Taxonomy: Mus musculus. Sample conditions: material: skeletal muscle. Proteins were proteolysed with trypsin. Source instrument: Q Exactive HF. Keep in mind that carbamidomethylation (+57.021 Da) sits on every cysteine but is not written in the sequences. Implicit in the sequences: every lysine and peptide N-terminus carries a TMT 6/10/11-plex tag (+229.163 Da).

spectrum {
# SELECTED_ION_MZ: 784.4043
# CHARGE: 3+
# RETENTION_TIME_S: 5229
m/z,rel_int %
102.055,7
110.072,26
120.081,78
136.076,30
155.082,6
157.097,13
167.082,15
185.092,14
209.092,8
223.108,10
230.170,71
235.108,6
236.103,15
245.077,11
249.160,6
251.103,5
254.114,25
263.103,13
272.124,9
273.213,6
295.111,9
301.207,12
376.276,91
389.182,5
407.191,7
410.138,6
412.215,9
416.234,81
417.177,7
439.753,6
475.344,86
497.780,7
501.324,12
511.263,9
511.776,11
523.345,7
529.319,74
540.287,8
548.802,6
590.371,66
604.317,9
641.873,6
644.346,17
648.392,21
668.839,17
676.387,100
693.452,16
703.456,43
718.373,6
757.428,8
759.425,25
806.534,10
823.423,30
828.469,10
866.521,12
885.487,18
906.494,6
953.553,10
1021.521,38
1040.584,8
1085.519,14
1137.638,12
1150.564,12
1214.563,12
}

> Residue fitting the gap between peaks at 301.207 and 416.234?
The gap amounts to 115.027; the matching residue is aspartate (D) at residue mass 115.027.

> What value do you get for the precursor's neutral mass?
The expression (m/z − 1.00728) × 3 evaluates to 2350.191 Da.

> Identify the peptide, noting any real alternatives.
ADIFM(+15.99)FDEPSSYLDVK - confident

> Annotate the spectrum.
y1	376.276
y2	475.344
y3	590.371
y4	703.456
y5	866.521
y6	953.553
y7	1040.584
y8	1137.638
b1	301.207
b2	416.234
b3	529.319
b4	676.387
b5	823.423
b7	1085.519
b8	1214.563
b5-CH4SO	759.425
b6-CH4SO	906.494
b7-CH4SO	1021.521
b8-CH4SO	1150.564
a1	273.213
a3	501.324
a4	648.392
int(PS-CO)	157.097
int(PS-H2O)	167.082
int(PS)	185.092
int(SY-CO)	223.108
int(FD-CO)	235.108
int(DE)	245.077
int(SY)	251.103
int(PSS-H2O)	254.114
int(FD)	263.103
int(PSS)	272.124
int(FM(+15.99))	295.111
int(M(+15.99)FD)	410.138
Imm-E	102.055
Imm-F	120.081
Imm-Y	136.076
whole tag	230.170

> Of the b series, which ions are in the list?
b1, b2, b3, b4, b5, b7 and b8.

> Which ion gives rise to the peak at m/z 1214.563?
m/z 1214.563 is assigned as b8, that is, the first 8 residues (ADIFMFDE), charge 1+.